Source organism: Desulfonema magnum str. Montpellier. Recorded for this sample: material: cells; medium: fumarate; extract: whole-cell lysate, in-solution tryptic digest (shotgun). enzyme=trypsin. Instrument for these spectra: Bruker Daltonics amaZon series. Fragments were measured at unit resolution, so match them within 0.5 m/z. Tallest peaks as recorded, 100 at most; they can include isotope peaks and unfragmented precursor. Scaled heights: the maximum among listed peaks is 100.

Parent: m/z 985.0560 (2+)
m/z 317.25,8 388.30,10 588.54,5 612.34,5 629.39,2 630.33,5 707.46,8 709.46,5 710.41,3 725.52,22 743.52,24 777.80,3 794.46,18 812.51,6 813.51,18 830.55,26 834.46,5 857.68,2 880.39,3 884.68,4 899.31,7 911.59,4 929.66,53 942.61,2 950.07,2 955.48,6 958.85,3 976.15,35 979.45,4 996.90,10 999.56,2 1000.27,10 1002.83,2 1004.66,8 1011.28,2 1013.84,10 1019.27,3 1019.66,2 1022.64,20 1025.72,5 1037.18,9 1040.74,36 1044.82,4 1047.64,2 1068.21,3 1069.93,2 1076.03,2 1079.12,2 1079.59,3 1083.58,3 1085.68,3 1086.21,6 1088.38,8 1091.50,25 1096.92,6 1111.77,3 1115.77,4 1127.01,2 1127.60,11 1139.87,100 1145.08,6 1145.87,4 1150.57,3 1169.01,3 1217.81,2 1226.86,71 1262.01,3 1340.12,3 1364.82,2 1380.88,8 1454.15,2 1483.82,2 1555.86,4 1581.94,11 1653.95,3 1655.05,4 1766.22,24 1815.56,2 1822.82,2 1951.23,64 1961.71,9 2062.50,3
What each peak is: 317.25 -> y3, 388.30 -> y4, 588.54 -> y6, 612.34 -> b6-H2O, 630.33 -> b6, 725.52 -> b7-H2O, 743.52 -> b7, 812.51 -> b8-H2O, 813.51 -> b8-NH3, 830.55 -> b8, 911.59 -> y9-H2O, 929.66 -> y9, 976.15 -> parent-H2O²⁺, 1022.64 -> b10-H2O, 1025.72 -> y10-NH3, 1040.74 -> b10, 1139.87 -> y11, 1217.81 -> b12-NH3, 1226.86 -> y12, 1364.82 -> b13-NH3, 1581.94 -> b15, 1766.22 -> b17
Plausible peptides:
#1 TTVITNLSPLPPFTVAIGK	high
Elemental formula: C92H153N21O26
Calculated monoisotopic mass: 1968.1296 Da
Precursor error: -16.3 ppm
Intensity explained: 58%
Bonds covered: 8 of 18
Observed mass: 1968.097 Da